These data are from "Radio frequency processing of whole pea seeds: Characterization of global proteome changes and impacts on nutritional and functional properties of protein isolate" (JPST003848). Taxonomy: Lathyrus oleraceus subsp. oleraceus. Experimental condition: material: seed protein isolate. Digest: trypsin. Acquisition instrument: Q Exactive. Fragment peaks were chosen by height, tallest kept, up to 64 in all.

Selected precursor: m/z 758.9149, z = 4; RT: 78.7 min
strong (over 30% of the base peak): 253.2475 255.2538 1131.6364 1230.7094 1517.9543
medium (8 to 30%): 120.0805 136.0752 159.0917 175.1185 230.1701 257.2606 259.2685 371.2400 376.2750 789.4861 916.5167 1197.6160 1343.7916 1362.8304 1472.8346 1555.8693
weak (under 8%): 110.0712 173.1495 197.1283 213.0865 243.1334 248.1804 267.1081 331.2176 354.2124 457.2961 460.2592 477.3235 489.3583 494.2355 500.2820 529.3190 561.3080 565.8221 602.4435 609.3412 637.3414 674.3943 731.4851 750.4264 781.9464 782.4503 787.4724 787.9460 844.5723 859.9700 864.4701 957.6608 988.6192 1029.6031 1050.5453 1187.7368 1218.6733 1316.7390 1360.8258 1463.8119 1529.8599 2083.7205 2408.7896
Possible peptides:
  (tmt)-SK(tmt)DGGIDVIETYVFWNLHEPVR (prob. 99%)
Explained intensity: 53%
Bond coverage: 13 of 21
Protein match: Beta-galactosidase (KIW84_076119, A0A9D4VVH3)
Position in protein: 86-107
Stretches of unproven order: S1-D3, G4-D7, T11-V13, P20-V21
Peak annotations: {"110.07": "immonium H", "120.08": "immonium F", "136.08": "immonium Y", "159.09": "immonium W", "175.12": "y1", "197.13": "internal PV", "230.17": "cleaved tag", "243.13": "internal IE", "267.11": "internal HE", "354.21": "y3-NH3", "371.24": "y3", "494.24": "internal NLHE", "500.28": "y4", "637.34": "y5", "750.43": "y6", "789.49": "b3", "859.97": "b12-H2O(2+)", "864.47": "y7", "1050.55": "y8", "1131.64": "b7", "1197.62": "y9", "1230.71": "b8", "1343.79": "b9", "1472.83": "b10", "1555.87": "b11-H2O"}
Likely co-fragmented peptide: (tmt)-TETLLELLK(tmt)/2 at m/z 759.48, with y1 376.28, b2 460.26, y2 489.36, b3 561.31, y3 602.44, b4 674.39, y4 731.49, b5 787.47, y5 844.57, b6 916.52, b7 1029.60, y8 1187.74